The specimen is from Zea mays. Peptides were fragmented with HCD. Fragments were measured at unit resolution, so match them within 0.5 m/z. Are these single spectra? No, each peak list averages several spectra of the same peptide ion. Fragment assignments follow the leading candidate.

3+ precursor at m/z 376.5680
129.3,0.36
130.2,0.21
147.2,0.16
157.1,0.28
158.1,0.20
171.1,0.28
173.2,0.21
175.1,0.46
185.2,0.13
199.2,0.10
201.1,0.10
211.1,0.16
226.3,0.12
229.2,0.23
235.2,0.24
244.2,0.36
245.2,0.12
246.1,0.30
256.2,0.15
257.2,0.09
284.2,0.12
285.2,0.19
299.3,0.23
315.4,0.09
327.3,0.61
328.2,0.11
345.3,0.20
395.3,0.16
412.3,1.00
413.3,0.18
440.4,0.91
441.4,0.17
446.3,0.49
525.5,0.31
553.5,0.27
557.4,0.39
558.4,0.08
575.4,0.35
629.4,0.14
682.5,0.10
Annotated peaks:
175.1 → y1 +R
246.1 → y2 +A
345.3 → y3 +V
173.2 → y3++
446.3 → y4 +T
575.4 → y5 +E
256.2 → b2 +RV
327.3 → b3 +A
440.4 → b4 +I
553.5 → b5 +L
682.5 → b6 +E
157.1 → y1-H2O
229.2 → y2-NH3
299.3 → a3
441.4 → b4 isotope
Peptide: RVAILETVAR
Certainty: confident, 99%
PTMs: none
Theoretical neutral mass: 1126.6822 Da
Share of listed intensity explained: 48%
Cleavages seen: 8 of 9
Order taken from the database: R1-V2